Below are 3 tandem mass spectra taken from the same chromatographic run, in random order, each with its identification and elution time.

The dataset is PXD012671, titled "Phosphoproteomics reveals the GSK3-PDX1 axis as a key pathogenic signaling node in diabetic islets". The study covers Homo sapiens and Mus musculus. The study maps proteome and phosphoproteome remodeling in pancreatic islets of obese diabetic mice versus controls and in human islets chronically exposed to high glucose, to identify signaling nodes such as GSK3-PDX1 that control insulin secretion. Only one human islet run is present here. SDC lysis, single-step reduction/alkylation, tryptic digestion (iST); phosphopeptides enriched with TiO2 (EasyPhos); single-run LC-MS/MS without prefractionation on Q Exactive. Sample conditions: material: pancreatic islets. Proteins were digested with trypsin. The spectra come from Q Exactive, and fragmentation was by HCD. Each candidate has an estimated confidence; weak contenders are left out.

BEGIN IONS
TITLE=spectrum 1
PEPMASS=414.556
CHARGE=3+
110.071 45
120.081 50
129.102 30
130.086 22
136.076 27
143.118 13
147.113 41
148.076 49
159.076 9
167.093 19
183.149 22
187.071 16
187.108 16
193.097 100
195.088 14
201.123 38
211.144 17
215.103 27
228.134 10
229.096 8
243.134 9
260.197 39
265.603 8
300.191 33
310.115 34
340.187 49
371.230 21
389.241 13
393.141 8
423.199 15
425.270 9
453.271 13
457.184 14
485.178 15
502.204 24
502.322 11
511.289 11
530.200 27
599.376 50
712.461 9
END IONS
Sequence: (+57.02)-YDGHLPIEIK (strong, 90%)
Assignments: 110.07 -> immonium H; 129.10 -> y1-H2O; 130.09 -> y1-NH3; 136.08 -> immonium Y; 147.11 -> y1; 167.09 -> int(GH-CO); 183.15 -> int(LP-CO); 193.10 -> a1; 195.09 -> int(GH); 211.14 -> int(LP); 243.13 -> int(IE); 260.20 -> y2; 265.60 -> b4++; 300.19 -> y5++; 310.12 -> int(DGH); 340.19 -> int(PIE); 371.23 -> y3-H2O; 389.24 -> y3; 393.14 -> b3; 423.20 -> int(DGHL); 453.27 -> int(LPIE); 502.20 -> a4; 502.32 -> y4; 511.29 -> y9++; 530.20 -> b4; 599.38 -> y5; 712.46 -> y6
Elution time: 72.0 minutes

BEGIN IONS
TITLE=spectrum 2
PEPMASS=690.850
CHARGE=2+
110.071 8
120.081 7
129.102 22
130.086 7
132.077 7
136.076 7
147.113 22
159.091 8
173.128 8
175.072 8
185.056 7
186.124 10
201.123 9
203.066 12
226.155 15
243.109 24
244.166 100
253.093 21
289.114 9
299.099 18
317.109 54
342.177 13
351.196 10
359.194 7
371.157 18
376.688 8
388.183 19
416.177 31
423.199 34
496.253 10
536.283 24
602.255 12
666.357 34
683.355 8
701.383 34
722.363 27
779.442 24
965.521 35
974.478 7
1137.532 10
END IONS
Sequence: DSNVWIGLHDPK (very strong, 99%)
Assignments: 110.07 -> immonium H; 129.10 -> y1-H2O; 130.09 -> y1-NH3; 147.11 -> y1; 159.09 -> immonium W; 175.07 -> a2; 185.06 -> b2-H2O; 203.07 -> b2; 226.16 -> y2-H2O; 244.17 -> y2; 253.09 -> int(HD); 289.11 -> a3; 299.10 -> b3-H2O; 317.11 -> b3; 359.19 -> y3; 388.18 -> a4; 416.18 -> b4; 423.20 -> int(GLHD); 496.25 -> y4; 602.26 -> b5; 666.36 -> y6; 779.44 -> y7; 965.52 -> y8; 1137.53 -> b10
Elution time: 66.6 minutes

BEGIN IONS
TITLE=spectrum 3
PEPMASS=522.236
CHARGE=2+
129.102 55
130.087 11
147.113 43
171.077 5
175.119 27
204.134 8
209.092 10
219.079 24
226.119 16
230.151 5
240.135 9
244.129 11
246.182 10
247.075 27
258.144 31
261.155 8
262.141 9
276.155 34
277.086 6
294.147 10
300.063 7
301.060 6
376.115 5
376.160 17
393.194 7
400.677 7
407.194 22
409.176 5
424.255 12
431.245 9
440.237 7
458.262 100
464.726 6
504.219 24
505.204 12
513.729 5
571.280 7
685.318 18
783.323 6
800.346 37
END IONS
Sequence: DKN(+0.98)NMQHR (very strong, 98%)
Assignments: 175.12 -> y1; 226.12 -> b2-H2O; 244.13 -> b2; 400.68 -> y6++; 440.24 -> y3; 464.73 -> y7++; 513.73 -> prec-NH3++; 571.28 -> y4; 685.32 -> y5; 783.32 -> y6-NH3; 800.35 -> y6
Elution time: 0.8 minutes